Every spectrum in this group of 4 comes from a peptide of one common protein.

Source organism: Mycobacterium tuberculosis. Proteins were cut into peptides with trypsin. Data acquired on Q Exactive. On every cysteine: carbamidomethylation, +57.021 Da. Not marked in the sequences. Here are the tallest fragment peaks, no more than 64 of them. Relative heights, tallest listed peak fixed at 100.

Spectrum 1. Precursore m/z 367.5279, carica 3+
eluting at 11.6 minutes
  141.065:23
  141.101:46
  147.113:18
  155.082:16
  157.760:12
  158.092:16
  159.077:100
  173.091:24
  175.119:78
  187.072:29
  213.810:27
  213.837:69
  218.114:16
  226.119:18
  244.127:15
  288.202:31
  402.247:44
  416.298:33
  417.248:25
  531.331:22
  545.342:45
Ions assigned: {"175.12": "y1 +R", "288.20": "y2 +I", "402.25": "y3 +N", "244.13": "b2 +KD", "158.09": "y1-NH3", "226.12": "b2-H2O"}
Suggested sequence: KDPDDKNIR [0.98]

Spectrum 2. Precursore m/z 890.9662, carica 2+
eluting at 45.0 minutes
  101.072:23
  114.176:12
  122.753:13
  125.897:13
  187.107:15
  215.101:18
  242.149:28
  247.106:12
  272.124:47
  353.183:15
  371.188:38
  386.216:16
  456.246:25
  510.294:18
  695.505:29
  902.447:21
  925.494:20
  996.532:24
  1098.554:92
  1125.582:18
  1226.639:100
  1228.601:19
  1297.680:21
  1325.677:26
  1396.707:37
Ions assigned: {"925.49": "y8", "996.53": "y9 +A", "1125.58": "y10 +E", "1226.64": "y11 +T", "1325.68": "y12 +V", "1396.71": "y13 +A", "215.10": "b2 +DV", "272.12": "b3 +G", "456.25": "b5 +IA", "187.11": "a2", "242.15": "internal GIA"}
Suggested sequence: DVGIAVTEAGASFPYRK [0.99]

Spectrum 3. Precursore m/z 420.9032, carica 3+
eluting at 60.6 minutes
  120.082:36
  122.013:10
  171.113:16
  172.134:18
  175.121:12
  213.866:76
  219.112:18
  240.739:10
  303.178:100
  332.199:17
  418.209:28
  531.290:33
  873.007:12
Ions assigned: {"175.12": "y1 +R", "303.18": "y2 +Q", "418.21": "y3 +D", "531.29": "y4 +L", "219.11": "b2 +FA", "332.20": "b3 +L", "171.11": "internal VA", "120.08": "imm. F"}
Suggested sequence: FALVAEVLDQR [0.99]

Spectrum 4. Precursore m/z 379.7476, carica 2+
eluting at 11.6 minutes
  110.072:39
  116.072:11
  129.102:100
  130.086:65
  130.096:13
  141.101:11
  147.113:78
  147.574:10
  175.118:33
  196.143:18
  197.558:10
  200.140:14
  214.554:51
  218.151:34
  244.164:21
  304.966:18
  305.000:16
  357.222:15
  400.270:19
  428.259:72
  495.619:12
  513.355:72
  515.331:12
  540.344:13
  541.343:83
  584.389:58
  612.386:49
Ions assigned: {"147.11": "y1 +K", "218.15": "y2 +A", "357.22": "b3 +RTV", "428.26": "b4 +A", "541.34": "b5 +L", "612.39": "b6 +A", "129.10": "y1-H2O", "130.09": "y1-NH3", "200.14": "y2-H2O", "584.39": "a6"}
Suggested sequence: RTVALAK [0.90]

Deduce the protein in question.
Aspartate aminotransferase (Rv3722c, O69689).

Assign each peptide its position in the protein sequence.
FALVAEVLDQR (322-332), RTVALAK (361-367), DVGIAVTEAGASFPYRK (368-384), KDPDDKNIR (384-392).

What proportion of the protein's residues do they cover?
10% (43 of 435 residues).